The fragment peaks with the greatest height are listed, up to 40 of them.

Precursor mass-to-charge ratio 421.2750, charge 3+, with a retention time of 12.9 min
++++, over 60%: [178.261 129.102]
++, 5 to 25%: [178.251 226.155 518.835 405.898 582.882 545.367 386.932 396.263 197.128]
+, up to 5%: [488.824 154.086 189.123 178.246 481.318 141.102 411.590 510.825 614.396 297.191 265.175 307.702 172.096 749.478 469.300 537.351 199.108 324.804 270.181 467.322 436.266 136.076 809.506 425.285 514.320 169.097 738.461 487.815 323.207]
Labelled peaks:
ion	m/z
y2	189.123
y7	738.461
y8	809.506
y9++	469.300
y10++	518.835
y11++	582.882
b2	226.155
b9++	487.815
b10++	537.351
y3-H2O	270.181
Proposed peptide: PKVKAHGKKVLG
Assignment confidence: 0.90
Monoisotopic mass: 1260.8030 Da
Mass error: +0.1 ppm
Share of listed intensity explained: 16%
Bond coverage: 7 of 11

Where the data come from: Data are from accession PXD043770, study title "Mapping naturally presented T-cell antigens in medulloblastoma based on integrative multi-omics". Sample species: Homo sapiens. The sample: material: brain tumor tissue; clinical group: medulloblastoma; extract: HLA class II immunoprecipitation (Tü39 and L243). The experiment did not involve protease digestion of the sample. Which instrument and fragmentation? Orbitrap Fusion Lumos and HCD.